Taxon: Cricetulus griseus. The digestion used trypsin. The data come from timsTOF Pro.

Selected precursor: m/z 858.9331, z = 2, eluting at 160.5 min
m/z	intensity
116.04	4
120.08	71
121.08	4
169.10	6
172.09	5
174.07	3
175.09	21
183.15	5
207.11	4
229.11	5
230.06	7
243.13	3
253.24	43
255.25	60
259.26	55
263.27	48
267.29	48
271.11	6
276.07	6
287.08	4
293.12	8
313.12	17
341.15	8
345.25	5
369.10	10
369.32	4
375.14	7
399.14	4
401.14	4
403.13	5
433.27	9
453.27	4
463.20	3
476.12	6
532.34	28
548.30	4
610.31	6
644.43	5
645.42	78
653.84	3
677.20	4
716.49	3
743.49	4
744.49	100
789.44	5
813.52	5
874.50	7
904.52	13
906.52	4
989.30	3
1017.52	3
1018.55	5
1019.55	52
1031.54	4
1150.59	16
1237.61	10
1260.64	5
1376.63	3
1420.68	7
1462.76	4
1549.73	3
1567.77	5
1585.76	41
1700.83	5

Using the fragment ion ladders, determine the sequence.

Precursor: m/z 858.9331; charge: 2+; neutral mass: 1715.852 Da.

b ladder, starting at 1.007 for a proton, read from the N-terminus:
b 433.27: +432.26 = a mass that would fit Q, or A + G, after taking off the terminal +304.21
b 532.34: +99.07 = V
b 645.42: +113.08 = L/I
b 744.49: +99.07 = V
b 904.52: +160.03 = C(+57.02)
b 1019.55: +115.03 = D
b 1150.59: +131.04 = M
b 1237.61: +87.02 = S
b 1585.76: +348.15 = a gap that this step does not resolve
Beyond the last b ion, up to the whole peptide (MH+, less water): 113.09 = L/I

These singly charged ions give only part of the sequence: {432.26}VLVC(+57.02)DMS{348.15}L. L = Leu or Ile.

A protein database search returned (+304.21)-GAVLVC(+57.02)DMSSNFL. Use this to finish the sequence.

(+304.21)-GA weighs 432.266, for the gap of 432.26.
SNF weighs 348.143, for the gap of 348.15.
Whole peptide: calculated 1715.855 Da, measured 1715.852.

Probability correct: 0.99
Peak annotations: {"b2": 433.27, "b3": 532.34, "b4": 645.42, "b5": 744.49, "b6": 904.52, "b7": 1019.55, "b8": 1150.59, "b9": 1237.61, "b12": 1585.76, "b11-H2O": 1420.68, "b12-H2O": 1567.77, "immonium F": 120.08}